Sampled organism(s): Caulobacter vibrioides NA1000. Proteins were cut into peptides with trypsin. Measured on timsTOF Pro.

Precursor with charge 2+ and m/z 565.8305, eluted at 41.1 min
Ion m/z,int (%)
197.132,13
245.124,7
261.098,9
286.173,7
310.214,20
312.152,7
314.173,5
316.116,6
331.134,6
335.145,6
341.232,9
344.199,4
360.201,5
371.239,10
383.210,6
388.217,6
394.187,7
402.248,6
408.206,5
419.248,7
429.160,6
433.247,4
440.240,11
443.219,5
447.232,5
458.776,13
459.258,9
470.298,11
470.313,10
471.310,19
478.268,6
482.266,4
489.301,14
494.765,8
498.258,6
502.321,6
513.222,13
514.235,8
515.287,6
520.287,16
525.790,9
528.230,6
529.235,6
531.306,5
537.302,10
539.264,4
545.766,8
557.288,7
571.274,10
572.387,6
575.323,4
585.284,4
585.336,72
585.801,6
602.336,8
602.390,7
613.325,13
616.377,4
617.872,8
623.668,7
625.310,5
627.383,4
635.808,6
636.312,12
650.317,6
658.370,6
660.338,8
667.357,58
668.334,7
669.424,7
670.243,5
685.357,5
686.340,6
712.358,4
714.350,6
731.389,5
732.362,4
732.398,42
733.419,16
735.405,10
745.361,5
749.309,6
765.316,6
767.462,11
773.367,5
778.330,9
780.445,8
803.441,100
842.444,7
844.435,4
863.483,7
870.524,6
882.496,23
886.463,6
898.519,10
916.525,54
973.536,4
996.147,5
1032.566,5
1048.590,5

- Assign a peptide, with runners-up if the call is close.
  - LTIAFDVVPR, probability 99%

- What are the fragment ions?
  803.44  y7
585.34  y5
916.53  y8
732.40  y6
310.21  b3-H2O
197.13  b2-H2O
470.31  y4
371.24  y3
898.52  y8-H2O
286.17  int(TIA)
314.17  int(DVV)
433.25  int(TIAF)

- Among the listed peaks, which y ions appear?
  y3, y4, y5, y6, y7 and y8.

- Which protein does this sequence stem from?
  Tetratricopeptide repeat-containing 2OG-Fe(II) oxygenase (CCNA_02909, A0A0H3CAZ9), residues 488 to 497.

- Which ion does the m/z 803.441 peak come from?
  m/z: 803.441 | Ion: y7 | Description: the last 7 residues (AFDVVPR), charge 1+